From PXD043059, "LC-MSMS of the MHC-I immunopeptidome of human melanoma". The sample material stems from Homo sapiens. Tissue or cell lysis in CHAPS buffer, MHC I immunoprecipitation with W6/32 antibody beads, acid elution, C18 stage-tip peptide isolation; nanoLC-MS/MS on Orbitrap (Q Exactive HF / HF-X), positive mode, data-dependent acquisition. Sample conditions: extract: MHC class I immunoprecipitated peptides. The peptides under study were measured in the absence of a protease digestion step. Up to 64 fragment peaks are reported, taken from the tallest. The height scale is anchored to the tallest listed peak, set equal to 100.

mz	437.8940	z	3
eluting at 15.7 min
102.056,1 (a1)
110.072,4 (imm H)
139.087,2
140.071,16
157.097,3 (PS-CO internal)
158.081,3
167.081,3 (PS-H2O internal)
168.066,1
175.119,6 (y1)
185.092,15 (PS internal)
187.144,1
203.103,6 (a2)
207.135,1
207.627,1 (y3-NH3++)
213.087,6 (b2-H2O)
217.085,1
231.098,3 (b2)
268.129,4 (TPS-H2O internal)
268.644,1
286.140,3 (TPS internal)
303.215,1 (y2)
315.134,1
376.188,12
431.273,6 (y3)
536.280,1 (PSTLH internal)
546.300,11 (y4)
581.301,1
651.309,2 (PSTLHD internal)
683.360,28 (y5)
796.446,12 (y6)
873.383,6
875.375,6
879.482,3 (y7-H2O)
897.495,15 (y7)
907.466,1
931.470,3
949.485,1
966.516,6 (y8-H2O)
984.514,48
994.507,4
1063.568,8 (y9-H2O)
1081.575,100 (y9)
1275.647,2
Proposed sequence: ETPSTLHDQKR
Match probability: 0.99
Molecular formula: C54H90N18O20 | Theoretical neutral mass: 1310.6579 Da | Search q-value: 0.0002 | Source protein: Exocyst complex component 2 (EXOC2, Q96KP1) | Location: 345-355 | Protein's organism: Homo sapiens | Observed mass: 1310.660 Da